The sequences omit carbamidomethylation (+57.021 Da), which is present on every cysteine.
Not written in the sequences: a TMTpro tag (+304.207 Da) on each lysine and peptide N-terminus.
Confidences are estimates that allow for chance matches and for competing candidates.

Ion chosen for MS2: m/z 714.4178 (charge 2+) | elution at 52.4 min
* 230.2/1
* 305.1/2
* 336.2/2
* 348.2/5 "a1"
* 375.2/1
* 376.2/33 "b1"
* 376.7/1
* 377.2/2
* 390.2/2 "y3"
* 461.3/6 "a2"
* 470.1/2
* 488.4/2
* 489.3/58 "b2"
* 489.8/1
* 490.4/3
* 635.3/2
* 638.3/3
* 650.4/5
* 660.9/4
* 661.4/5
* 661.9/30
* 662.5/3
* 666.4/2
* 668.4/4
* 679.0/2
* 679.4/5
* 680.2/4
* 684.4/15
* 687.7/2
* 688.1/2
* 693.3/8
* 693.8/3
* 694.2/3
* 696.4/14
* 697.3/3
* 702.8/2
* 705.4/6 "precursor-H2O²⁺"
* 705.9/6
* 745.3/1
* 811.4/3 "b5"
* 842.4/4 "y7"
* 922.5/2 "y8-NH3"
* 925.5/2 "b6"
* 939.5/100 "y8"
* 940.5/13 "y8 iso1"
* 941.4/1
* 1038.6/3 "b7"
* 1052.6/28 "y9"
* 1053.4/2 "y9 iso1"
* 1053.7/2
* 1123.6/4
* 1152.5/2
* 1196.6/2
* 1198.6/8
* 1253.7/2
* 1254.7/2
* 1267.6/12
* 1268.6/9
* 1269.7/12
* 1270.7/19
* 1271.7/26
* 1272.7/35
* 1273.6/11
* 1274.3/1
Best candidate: ALPPQNLNTR
Confidence: 99%
PTMs: only the fixed ones | Formula: C56[13C]7H107N17[15N]2O18 | Monoisotopic mass: 1426.8217 Da | Precursor error: -0.5 ppm | Matched intensity: 47% | Bonds covered: 6 of 9 | Order not shown by the fragments: P4-Q5, N8-R10

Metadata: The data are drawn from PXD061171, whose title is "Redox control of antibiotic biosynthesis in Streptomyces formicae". The sample analysed here came from Streptomyces formicae. Digestion: trypsin. Data were collected with CID fragmentation on Orbitrap Eclipse. Expect fragment mass errors of up to 0.5 m/z.